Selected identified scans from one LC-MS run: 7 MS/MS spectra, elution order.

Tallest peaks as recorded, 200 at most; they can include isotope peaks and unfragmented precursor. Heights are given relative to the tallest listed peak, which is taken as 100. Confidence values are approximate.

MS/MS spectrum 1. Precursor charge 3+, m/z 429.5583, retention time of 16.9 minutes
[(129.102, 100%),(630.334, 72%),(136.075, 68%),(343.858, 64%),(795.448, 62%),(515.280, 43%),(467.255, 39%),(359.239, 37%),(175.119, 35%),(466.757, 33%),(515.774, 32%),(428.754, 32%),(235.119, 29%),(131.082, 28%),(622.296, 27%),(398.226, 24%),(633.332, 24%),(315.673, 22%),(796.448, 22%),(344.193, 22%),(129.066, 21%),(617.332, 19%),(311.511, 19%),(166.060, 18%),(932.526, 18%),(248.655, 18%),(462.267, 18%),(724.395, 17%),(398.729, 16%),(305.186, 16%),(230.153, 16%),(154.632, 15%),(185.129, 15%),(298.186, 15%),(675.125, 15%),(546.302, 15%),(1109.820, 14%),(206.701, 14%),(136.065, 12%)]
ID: AGEPHAEVHALR, 0.99
Calculated monoisotopic mass: 1285.6527 Da; Matched intensity: 40%; Bonds covered: 8 of 11
Ion assignments: 175.119 -> y1 | 359.239 -> y3 | 248.655 -> y4 2+ | 298.186 -> y5 2+ | 795.448 -> y7 | 398.226 -> y7 2+ | 466.757 -> y8 2+ | 515.280 -> y9 2+ | 343.858 -> y9 3+ | 129.066 -> b2 | 344.193 -> y9 3+ 13C | 398.729 -> y7 2+ 13C | 467.255 -> y8 2+ 13C | 796.448 -> y7 13C

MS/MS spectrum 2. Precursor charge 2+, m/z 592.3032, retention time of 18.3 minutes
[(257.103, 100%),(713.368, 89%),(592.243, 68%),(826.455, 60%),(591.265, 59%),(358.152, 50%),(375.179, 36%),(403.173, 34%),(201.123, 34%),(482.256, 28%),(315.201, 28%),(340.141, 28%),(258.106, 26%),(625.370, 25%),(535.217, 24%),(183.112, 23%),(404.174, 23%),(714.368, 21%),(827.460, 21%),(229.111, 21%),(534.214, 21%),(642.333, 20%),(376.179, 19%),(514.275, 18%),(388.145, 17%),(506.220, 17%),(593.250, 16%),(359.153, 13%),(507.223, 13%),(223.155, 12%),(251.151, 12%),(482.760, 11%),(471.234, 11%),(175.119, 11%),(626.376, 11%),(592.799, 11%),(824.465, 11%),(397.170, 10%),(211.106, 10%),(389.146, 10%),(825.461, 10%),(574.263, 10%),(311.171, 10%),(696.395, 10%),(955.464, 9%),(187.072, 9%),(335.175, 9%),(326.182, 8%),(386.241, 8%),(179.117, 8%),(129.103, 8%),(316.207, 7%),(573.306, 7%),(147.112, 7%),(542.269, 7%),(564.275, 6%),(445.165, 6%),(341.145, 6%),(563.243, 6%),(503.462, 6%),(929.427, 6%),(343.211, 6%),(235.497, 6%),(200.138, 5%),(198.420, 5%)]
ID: GYHLAQGNPAR, 0.99
Calculated monoisotopic mass: 1182.5894 Da; Matched intensity: 33%; Bonds covered: 7 of 10
Ion assignments: 175.119 -> y1 | 343.211 -> y3 | 514.275 -> y5 | 642.333 -> y6 | 713.368 -> y7 | 826.455 -> y8 | 482.256 -> y9 2+ | 358.152 -> b3 | 471.234 -> b4 | 542.269 -> b5 | 326.182 -> y3-NH3 | 340.141 -> b3-H2O | 341.145 -> b3-H2O 13C | 359.153 -> b3 13C | 482.760 -> y9 2+ 13C | 714.368 -> y7 13C | 827.460 -> y8 13C

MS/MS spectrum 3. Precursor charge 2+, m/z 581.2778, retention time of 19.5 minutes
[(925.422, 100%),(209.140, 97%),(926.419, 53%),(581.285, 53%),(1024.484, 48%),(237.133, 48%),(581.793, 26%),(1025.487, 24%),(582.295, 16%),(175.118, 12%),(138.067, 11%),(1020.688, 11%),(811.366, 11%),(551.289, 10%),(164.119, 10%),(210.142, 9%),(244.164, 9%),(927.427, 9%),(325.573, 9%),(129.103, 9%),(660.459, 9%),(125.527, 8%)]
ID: HVGFIM(+15.99)DGNR, 0.90
Calculated monoisotopic mass: 1160.5397 Da; Matched intensity: 68%; Bonds covered: 3 of 9
Ion assignments: 175.118 -> y1 | 925.422 -> y8 | 1024.484 -> y9 | 237.133 -> b2 | 209.140 -> a2 | 210.142 -> a2 13C | 926.419 -> y8 13C | 927.427 -> y8 13C2 | 1025.487 -> y9 13C

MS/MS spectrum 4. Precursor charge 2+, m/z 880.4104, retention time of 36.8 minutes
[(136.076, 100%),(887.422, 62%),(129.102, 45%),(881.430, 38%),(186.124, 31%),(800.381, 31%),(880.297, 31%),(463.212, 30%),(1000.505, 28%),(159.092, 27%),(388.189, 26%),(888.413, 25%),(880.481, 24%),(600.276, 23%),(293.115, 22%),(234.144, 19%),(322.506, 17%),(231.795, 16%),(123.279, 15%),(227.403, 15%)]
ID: (-17.03)-QIYEDQLSSLHNDSK, 0.99
Calculated monoisotopic mass: 1758.8061 Da; Matched intensity: 62%; Bonds covered: 7 of 14
Ion assignments: 234.144 -> y2 | 463.212 -> y4 | 600.276 -> y5 | 800.381 -> y7 | 887.422 -> y8 | 1000.505 -> y9 | 388.189 -> b3 | 129.102 -> y1-H2O | 293.115 -> YE internal | 136.076 -> immonium Y

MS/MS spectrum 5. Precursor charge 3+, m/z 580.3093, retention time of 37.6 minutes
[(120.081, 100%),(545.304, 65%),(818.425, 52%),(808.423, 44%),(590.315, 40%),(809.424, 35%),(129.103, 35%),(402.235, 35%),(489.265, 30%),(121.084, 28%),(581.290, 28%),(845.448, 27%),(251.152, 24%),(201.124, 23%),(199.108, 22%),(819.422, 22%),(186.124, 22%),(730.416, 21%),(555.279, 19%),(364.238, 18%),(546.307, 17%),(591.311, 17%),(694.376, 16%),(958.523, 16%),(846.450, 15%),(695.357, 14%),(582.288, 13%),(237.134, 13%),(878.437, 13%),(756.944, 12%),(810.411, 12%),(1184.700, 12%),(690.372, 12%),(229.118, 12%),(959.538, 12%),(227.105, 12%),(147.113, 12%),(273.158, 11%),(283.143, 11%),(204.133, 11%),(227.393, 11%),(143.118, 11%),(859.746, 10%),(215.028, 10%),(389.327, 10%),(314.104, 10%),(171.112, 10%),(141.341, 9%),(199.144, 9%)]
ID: VHC(+57.02)LALGGIDLTSPTGK, 0.99
Calculated monoisotopic mass: 1737.9084 Da; Matched intensity: 35%; Bonds covered: 9 of 16
Ion assignments: 147.113 -> y1 | 204.133 -> y2 | 402.235 -> y4 | 489.265 -> y5 | 590.315 -> y6 | 818.425 -> y8 | 237.134 -> b2 | 694.376 -> b6 | 808.423 -> b8 | 129.103 -> y1-H2O | 186.124 -> y2-H2O | 809.424 -> b8 13C | 819.422 -> y8 13C

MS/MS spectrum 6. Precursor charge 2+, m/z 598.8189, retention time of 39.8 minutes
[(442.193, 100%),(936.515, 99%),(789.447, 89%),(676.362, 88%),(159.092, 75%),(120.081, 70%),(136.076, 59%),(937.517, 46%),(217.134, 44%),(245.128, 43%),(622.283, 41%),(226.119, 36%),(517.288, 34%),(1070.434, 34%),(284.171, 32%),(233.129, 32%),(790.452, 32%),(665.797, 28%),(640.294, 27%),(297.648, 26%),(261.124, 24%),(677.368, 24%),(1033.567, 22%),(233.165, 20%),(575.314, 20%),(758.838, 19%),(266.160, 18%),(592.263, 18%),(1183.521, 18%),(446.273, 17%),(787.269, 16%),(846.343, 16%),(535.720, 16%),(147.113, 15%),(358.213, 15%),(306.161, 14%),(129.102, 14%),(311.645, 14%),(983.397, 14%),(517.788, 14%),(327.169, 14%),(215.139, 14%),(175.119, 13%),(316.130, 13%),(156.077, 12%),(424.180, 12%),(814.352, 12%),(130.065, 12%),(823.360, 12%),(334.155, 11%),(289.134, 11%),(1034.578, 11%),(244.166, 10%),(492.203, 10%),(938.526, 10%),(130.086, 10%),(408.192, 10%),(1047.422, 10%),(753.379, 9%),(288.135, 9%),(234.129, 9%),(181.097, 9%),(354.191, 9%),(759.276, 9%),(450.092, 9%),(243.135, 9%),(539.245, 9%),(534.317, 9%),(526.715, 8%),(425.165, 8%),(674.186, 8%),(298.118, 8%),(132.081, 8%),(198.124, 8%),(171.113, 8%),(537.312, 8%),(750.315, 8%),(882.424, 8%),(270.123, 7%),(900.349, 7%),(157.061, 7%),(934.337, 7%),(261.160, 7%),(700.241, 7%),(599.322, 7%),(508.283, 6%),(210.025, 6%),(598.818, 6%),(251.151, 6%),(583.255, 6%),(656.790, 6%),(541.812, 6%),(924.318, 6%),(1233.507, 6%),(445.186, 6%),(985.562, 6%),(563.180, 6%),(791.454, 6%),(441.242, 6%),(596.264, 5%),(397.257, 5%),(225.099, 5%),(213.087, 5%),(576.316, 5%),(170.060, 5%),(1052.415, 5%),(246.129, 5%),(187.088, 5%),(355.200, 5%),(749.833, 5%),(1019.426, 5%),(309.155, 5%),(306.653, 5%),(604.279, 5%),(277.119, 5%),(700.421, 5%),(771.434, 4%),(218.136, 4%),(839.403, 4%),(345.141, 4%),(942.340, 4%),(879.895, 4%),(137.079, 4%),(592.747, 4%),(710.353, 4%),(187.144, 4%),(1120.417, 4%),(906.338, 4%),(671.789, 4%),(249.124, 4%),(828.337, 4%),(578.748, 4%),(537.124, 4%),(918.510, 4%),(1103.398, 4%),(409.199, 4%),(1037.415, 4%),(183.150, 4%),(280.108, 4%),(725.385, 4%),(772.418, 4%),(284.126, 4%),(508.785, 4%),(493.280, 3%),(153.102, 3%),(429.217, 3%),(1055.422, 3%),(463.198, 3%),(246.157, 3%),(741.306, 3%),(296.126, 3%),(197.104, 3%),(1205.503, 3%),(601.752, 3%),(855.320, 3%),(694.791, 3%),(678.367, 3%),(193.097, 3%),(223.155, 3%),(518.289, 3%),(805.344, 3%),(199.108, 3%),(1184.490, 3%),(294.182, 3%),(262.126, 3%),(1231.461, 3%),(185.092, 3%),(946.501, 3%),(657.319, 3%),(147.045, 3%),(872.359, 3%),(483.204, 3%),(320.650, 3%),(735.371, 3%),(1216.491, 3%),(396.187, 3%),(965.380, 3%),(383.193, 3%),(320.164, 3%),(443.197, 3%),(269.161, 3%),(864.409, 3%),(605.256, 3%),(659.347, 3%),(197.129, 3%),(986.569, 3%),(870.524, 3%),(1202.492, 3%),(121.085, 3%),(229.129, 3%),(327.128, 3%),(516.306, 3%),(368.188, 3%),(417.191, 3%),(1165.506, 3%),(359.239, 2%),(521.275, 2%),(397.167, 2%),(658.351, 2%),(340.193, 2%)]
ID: YPFLTESLAR, 0.99
Calculated monoisotopic mass: 1195.6237 Da; Matched intensity: 36%; Bonds covered: 9 of 9
Ion assignments: 175.119 -> y1 | 246.157 -> y2 | 359.239 -> y3 | 446.273 -> y4 | 575.314 -> y5 | 676.362 -> y6 | 789.447 -> y7 | 936.515 -> y8 | 1033.567 -> y9 | 517.288 -> y9 2+ | 261.124 -> b2 | 408.192 -> b3 | 521.275 -> b4 | 229.129 -> y2-NH3 | 658.351 -> y6-H2O | 771.434 -> y7-H2O | 772.418 -> y7-NH3 | 918.510 -> y8-H2O | 508.283 -> y9-H2O 2+ | 233.129 -> a2 | 493.280 -> a4 | 598.818 -> p 2+ | 358.213 -> PFL internal | 120.081 -> immonium F | 136.076 -> immonium Y | 121.085 -> immonium F 13C | 137.079 -> immonium Y 13C | 262.126 -> b2 13C | 409.199 -> b3 13C | 508.785 -> y9-H2O 2+ 13C | 517.788 -> y9 2+ 13C | 518.289 -> y9 2+ 13C2 | 576.316 -> y5 13C | 599.322 -> p 2+ 13C | 677.368 -> y6 13C | 678.367 -> y6 13C2 | 790.452 -> y7 13C | 791.454 -> y7 13C2 | 937.517 -> y8 13C | 938.526 -> y8 13C2 | 1034.578 -> y9 13C

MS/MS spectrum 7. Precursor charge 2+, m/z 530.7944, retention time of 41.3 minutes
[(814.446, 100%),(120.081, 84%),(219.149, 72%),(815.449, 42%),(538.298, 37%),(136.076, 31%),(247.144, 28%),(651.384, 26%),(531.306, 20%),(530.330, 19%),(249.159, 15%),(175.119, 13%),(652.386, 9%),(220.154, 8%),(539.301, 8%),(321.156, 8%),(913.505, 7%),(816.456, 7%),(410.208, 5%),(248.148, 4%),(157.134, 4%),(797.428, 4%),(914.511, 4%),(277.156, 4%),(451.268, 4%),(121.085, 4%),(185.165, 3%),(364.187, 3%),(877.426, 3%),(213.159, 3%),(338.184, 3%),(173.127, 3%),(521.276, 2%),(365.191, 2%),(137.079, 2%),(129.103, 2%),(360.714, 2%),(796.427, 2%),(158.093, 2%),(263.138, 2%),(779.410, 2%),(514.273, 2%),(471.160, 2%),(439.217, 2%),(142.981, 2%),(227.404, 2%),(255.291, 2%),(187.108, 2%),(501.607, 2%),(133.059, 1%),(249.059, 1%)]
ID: FVYISLYR, 0.99
Calculated monoisotopic mass: 1059.5753 Da; Matched intensity: 84%; Bonds covered: 6 of 7
Ion assignments: 175.119 -> y1 | 338.184 -> y2 | 451.268 -> y3 | 538.298 -> y4 | 651.384 -> y5 | 814.446 -> y6 | 247.144 -> b2 | 410.208 -> b3 | 158.093 -> y1-NH3 | 321.156 -> y2-NH3 | 521.276 -> y4-NH3 | 219.149 -> a2 | 249.159 -> YI-CO internal | 263.138 -> VY internal | 277.156 -> YI internal | 364.187 -> YIS internal | 120.081 -> immonium F | 136.076 -> immonium Y | 121.085 -> immonium F 13C | 137.079 -> immonium Y 13C | 220.154 -> a2 13C | 248.148 -> b2 13C | 539.301 -> y4 13C | 652.386 -> y5 13C | 815.449 -> y6 13C | 816.456 -> y6 13C2

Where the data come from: The study's record names Escherichia coli and Saccharomyces cerevisiae. The study asks whether the Pol32 subunit of DNA polymerase delta contains a phosphorylation-regulated RPA-binding module that promotes break-induced replication. Recombinant Trx-Pol32 RBM fusion protein, expressed in E. coli, was phosphorylated in vitro by different TAP-tagged yeast kinases. Phosphorylation sites were then mapped by mass spectrometry. The sample: material: recombinant Trx-Pol32 RBM (aa 248-264) fusion protein expressed in E. coli; treatment: in vitro kinase reaction with TAP-tagged Cka2. The proteins had been digested by trypsin. Peptides were fragmented with HCD and the spectra were recorded on Orbitrap Exploris 480.